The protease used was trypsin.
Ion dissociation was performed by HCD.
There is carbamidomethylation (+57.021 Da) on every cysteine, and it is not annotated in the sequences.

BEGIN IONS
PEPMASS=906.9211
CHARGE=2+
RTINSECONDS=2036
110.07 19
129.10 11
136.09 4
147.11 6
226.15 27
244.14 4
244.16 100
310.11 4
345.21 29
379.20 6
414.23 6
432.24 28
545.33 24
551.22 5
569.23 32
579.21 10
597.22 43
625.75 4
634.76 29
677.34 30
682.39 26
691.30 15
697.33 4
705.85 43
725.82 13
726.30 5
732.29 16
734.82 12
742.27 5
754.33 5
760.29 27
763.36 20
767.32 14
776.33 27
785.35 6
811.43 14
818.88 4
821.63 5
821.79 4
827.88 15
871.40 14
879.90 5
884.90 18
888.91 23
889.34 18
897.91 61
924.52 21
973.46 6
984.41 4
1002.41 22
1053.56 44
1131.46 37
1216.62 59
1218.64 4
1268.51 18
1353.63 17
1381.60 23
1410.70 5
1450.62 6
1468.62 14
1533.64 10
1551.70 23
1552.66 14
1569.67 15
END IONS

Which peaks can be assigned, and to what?
147.11	y1
244.16	y2
345.21	y3
432.24	y4
545.33	y5
682.39	y6
811.43	y7
924.52	y8
1053.56	y9
1216.62	y10
677.34	y11^2+
1410.70	y12
705.85	y12^2+
763.36	y13^2+
827.88	y14^2+
871.40	y15^2+
597.22	b6
760.29	b7
889.34	b8
1002.41	b9
1131.46	b10
1268.51	b11
634.76	b11^2+
1381.60	b12
691.30	b12^2+
1468.62	b13
734.82	b13^2+
1569.67	b14
785.35	b14^2+
129.10	y1-H2O
226.15	y2-H2O
414.23	y4-H2O
818.88	y14-H2O^2+
579.21	b6-H2O
742.27	b7-H2O
984.41	b9-H2O
625.75	b11-H2O^2+
1450.62	b13-H2O
725.82	b13-H2O^2+
726.30	b13-NH3^2+
1552.66	b14-NH3
776.33	b14-H2O^2+
569.23	a6
732.29	a7
897.91	prec-H2O^2+
310.11	internal-N[+0.9840]GH
110.07	imm H

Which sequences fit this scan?
ASEN[+0.9840]GHYELEHLSTPK
Chance of being right: 0.99

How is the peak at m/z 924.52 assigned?
m/z 924.52 represents y8, namely the last 8 residues (LEHLSTPK), charge 1+.

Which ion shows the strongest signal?
For m/z 244.16, the assignment is y2: the last 2 residues (PK), charge 1+.